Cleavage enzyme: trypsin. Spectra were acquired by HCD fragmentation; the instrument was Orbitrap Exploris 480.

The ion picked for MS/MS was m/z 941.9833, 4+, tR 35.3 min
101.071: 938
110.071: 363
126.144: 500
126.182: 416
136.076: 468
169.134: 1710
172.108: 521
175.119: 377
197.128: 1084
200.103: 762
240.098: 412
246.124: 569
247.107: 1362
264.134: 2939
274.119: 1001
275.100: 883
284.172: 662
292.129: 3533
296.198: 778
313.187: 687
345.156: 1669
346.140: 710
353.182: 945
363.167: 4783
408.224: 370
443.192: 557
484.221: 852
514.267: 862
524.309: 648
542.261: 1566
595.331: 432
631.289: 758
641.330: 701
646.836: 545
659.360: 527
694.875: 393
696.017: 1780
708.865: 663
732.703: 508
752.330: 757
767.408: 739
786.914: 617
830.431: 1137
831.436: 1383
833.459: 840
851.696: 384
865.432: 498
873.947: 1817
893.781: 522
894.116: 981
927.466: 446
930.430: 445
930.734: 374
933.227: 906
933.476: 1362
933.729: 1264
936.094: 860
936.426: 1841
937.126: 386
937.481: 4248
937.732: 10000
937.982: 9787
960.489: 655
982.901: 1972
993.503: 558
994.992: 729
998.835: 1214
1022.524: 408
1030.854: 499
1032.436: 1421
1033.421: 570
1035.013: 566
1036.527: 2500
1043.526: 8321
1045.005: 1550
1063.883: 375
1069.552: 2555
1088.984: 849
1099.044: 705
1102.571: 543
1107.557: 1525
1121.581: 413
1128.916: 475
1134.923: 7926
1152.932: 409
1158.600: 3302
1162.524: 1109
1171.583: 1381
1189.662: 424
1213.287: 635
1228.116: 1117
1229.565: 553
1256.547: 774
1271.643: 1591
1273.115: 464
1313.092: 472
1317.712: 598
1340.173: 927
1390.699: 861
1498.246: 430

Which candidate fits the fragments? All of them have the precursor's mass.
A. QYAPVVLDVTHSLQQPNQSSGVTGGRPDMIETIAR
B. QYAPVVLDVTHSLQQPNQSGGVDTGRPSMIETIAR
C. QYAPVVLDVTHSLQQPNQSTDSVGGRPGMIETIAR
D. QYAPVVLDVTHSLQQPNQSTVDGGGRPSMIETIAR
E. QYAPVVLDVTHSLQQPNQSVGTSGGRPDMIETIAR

QYAPVVLDVTHSLQQPNQSSGVTGGRPDMIETIAR (A). Matched b and y fragment ions: 27 for A, 25 for B, 25 for C, 25 for D and 25 for E.

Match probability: 0.99
Annotation:
* 101.071 = a1
* 110.071 = H immonium
* 136.076 = Y immonium
* 169.134 = int(PV-CO)
* 175.119 = y1
* 197.128 = int(PV)
* 264.134 = a2
* 274.119 = b2-H2O
* 275.100 = b2-NH3
* 292.129 = b2
* 296.198 = int(PVV)
* 345.156 = b3-H2O
* 346.140 = b3-NH3
* 363.167 = b3
* 408.224 = y7-H2O++
* 443.192 = b4-NH3
* 514.267 = y9-H2O++
* 524.309 = int(PVVLD)
* 542.261 = b5-NH3
* 641.330 = b6-NH3
* 646.836 = b12-H2O++
* 696.017 = y20+++
* 708.865 = y13++
* 767.408 = b14-H2O++
* 786.914 = y15++
* 830.431 = y16++
* 831.436 = b15-H2O++
* 833.459 = y7
* 865.432 = y17-NH3++
* 873.947 = y17++
* 893.781 = y25+++
* 894.116 = y25+++ isotope
* 927.466 = y26+++
* 937.481 = precursor-H2O++++
* 937.732 = precursor-NH3++++
* 937.982 = y18++
* 960.489 = y27+++
* 994.992 = y19++
* 998.835 = y28+++
* 1035.013 = y20-NH3++
* 1036.527 = y29+++
* 1043.526 = y20++
* 1069.552 = y30+++
* 1099.044 = y21-NH3++
* 1102.571 = y31+++
* 1107.557 = y21++
* 1134.923 = y32+++
* 1158.600 = y33+++
* 1171.583 = y22++
* 1228.116 = y23++
* 1271.643 = y24++
* 1340.173 = y25++
* 1390.699 = y26++